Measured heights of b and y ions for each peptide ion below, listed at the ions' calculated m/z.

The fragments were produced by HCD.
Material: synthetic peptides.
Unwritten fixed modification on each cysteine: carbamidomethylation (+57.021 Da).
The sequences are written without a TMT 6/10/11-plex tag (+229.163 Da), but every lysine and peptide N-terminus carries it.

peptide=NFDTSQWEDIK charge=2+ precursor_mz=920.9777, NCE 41
```text
344.213	75 b1
376.276	67 y1
489.360	77 y2
491.282	22 b2
604.387	17 y3
606.308	100 b3
707.356	21 b4
733.429	10 y4
749.375	2 y10^2
794.388	19 b5
919.509	8 y5
922.447	20 b6
1047.567	2 y6
1108.526	3 b7
1134.599	2 y7
1235.647	2 y8
1237.569	3 b8
1352.596	8 b9
```

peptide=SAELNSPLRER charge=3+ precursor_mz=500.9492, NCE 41
```text
175.119	45 y1
230.635	1 y3^2
304.162	11 y2
317.202	11 b1
335.703	11 y5^2
379.219	7 y6^2
388.239	33 b2
436.241	4 y7^2
460.263	1 y3
492.783	14 y8^2
517.282	100 b3
573.347	1 y4
592.823	6 y10^2
599.343	4 b9^2
630.366	32 b4
663.864	7 b10^2
670.399	7 y5
744.409	14 b5
757.432	3 y6
831.441	4 b6
871.474	3 y7
984.559	1 y8
```

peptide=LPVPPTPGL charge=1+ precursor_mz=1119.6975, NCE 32
```text
286.176	8 y3
343.254	27 b1
387.224	2 y4
440.307	12 b2
484.277	2 y5
539.375	54 b3
581.329	100 y6
636.428	2 b4
777.451	5 y8
834.529	5 b6
```

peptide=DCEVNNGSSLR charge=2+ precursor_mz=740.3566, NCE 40
```text
175.119	100 y1
288.203	8 y2
345.197	82 b1
505.228	17 b2
519.289	12 y5
633.331	8 y6
634.270	59 b3
733.339	37 b4
747.374	12 y7
846.443	21 y8
847.382	26 b5
961.425	12 b6
1018.446	9 b7
1135.516	39 y10
1192.510	12 b9
```